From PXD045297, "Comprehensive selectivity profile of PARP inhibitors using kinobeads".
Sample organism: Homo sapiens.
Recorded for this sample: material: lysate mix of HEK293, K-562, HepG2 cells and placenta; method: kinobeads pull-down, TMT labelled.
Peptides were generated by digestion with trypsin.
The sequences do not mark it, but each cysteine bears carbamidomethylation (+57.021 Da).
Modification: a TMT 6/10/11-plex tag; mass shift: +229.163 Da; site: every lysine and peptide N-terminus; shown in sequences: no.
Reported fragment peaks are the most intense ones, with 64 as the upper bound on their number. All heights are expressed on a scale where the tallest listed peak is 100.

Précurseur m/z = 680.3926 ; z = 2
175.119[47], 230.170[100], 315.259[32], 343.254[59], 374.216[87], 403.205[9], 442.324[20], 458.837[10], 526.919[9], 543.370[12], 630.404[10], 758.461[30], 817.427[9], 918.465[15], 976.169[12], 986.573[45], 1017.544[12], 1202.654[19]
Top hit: LVTSQIDAQR
Confidence: very strong
Monoisotopic mass: 1358.7721 Da | Matched intensity: 89% | Protein match: THO complex subunit 4 (ALYREF, Q86V81) | Taxon: Homo sapiens | Peptide ends: one end was not made by the enzyme
Peak assignments: 175.119 (y1) | 230.170 (tag ion) | 315.259 (a1) | 343.254 (b1) | 374.216 (y3) | 442.324 (b2) | 543.370 (b3) | 630.404 (b4) | 758.461 (b5) | 817.427 (y7) | 918.465 (y8) | 986.573 (b7) | 1017.544 (y9)